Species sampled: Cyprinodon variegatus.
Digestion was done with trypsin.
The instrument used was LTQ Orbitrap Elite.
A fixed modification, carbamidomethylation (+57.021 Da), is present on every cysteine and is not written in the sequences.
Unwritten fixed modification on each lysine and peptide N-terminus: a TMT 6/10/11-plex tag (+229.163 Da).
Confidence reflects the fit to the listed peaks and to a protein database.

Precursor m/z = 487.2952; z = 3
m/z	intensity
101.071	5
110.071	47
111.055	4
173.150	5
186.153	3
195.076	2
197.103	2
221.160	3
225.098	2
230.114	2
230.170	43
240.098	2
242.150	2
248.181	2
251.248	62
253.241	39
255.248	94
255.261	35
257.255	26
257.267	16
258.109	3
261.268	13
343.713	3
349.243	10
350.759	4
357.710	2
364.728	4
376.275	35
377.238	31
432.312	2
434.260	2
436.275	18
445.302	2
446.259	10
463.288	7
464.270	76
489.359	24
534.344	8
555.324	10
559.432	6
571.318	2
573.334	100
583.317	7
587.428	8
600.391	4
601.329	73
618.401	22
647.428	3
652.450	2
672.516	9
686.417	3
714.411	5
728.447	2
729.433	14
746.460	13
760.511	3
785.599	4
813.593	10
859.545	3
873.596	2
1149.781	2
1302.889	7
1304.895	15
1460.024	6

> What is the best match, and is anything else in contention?
1. FSHIQELK - 99%

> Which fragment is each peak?
376.28 y1, 489.36 y2, 618.40 y3, 746.46 y4, 859.55 y5, 377.24 b1, 464.27 b2, 601.33 b3, 714.41 b4, 357.71 b4++, 600.39 y3-H2O, 728.45 y4-H2O, 729.43 y4-NH3, 364.73 y4-H2O++, 446.26 b2-H2O, 583.32 b3-H2O, 349.24 a1, 436.28 a2, 573.33 a3, 686.42 a4, 197.10 int(SH-CO), 225.10 int(SH), 230.11 int(QE-CO), 240.10 int(QE-H2O), 242.15 int(IQ), 258.11 int(QE), 101.07 immonium Q, 110.07 immonium H, 230.17 whole tag
Likely also present: KILIGTK (3+), giving 534.34 y3, 647.43 y4, 760.51 y5, 813.59 b3, 873.60 y6